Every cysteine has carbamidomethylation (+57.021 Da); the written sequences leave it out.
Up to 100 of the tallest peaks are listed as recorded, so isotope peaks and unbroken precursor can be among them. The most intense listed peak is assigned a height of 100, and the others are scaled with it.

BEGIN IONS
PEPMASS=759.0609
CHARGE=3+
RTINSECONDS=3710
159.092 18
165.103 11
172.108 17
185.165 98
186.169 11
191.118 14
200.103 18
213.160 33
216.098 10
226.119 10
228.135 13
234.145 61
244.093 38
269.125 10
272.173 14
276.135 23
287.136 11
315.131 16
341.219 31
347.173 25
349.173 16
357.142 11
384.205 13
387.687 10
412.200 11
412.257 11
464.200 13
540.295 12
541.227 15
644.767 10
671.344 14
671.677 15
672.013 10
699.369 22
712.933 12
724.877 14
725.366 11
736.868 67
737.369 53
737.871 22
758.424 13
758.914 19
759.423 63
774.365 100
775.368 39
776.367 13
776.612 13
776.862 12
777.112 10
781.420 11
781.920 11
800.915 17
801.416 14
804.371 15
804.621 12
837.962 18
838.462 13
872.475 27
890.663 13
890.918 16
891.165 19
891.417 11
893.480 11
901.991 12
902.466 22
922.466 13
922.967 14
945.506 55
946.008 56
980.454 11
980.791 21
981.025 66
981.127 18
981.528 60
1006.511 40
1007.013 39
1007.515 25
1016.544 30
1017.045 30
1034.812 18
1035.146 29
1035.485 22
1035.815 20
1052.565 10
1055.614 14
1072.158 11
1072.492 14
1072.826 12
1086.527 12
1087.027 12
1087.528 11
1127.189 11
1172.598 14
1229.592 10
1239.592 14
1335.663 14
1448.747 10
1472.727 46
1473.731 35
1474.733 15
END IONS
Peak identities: 216.098 a3, 244.093 b3, 287.136 a4, 315.131 b4, 724.877 y11++, 781.420 y12++, 781.920 y12++ M+1, 837.962 y13++, 838.462 y13++ M+1, 872.475 y7, 893.480 y14-NH3++, 901.991 y14++, 945.506 y15++, 946.008 y15++ M+1, 981.025 y16++, 981.528 y16++ M+1, 1016.544 y17++, 1017.045 y17++ M+1, 1172.598 y9, 1335.663 y10, 1448.747 y11
Likeliest peptide: GDAAASQLILYHYPELKEEK
Match probability: 99%
Also possible: none
Mods: none | Error: +3.4 ppm | Protein: ATP synthase mitochondrial F1 complex assembly factor 1 isoform X1 (Atpaf1, A0A9J7FEP6) | Order not fixed by the main ion series: G1-A3, H12-Y13, P14-K20

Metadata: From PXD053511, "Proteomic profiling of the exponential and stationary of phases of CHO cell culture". This sample is of Cricetulus griseus origin. Conditions of this sample: strain: CHO-K1GS (non-antibody producing); material: cell pellet; medium: CD FortiCHO with 4 mM L-glutamine; treatment: cycloheximide before harvest; dose: 100 µg/ml for 5 min; time: 96 h (exponential phase). Protein cleavage by trypsin. Tandem mass spectra were obtained on Orbitrap Eclipse by means of HCD fragmentation.